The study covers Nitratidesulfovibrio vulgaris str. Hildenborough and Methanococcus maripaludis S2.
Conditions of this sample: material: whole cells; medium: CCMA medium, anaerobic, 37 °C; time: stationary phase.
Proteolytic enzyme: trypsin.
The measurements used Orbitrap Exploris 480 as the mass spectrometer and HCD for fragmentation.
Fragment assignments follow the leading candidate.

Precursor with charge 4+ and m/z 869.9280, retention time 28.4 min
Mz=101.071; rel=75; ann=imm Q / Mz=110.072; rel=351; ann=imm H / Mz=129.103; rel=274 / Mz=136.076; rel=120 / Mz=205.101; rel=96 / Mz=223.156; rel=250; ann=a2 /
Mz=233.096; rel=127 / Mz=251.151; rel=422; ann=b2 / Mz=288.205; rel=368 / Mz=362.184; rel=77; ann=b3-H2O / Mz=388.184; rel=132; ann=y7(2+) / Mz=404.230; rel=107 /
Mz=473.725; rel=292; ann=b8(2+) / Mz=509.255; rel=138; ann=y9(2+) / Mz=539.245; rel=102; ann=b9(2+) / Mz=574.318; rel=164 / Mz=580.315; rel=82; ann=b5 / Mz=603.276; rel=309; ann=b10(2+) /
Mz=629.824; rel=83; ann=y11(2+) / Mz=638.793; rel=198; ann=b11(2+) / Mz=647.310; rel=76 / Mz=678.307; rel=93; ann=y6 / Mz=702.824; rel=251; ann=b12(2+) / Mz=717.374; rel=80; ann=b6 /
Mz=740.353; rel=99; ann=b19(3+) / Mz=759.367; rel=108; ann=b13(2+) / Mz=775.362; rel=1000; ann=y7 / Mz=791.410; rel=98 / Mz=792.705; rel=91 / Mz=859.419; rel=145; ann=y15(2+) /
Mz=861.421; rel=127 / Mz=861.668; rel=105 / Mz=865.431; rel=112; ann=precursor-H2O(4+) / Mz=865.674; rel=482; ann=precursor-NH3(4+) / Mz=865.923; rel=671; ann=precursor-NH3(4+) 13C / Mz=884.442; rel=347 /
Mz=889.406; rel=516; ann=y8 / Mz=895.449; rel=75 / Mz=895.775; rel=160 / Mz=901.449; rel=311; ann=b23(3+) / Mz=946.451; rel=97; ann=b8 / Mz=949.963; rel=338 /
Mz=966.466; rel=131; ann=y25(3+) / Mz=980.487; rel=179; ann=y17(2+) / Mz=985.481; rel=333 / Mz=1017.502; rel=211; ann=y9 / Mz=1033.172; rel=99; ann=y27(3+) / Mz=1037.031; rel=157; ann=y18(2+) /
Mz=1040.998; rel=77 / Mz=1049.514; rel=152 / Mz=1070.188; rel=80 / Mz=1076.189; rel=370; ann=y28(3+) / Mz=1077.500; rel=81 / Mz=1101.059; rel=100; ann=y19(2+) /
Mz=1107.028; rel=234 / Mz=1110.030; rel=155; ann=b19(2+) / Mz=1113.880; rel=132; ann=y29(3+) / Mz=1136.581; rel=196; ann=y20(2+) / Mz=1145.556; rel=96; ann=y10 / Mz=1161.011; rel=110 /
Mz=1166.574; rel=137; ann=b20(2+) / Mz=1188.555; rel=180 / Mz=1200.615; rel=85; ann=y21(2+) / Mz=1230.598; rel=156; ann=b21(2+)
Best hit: HLESLHNDMQAQLNKMQAELQKNPGEETSR (prob. 0.99)
Mods: none
Elemental formula: C143H234N46O51S2
Share of listed intensity explained: 69%
Bonds covered: 18 of 29
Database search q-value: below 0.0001
From protein: Lipoprotein, putative (DVU_1537, Q72BU7)
Protein positions: 50-79
Protein's organism: Nitratidesulfovibrio vulgaris
Precursor neutral mass: 3475.683 Da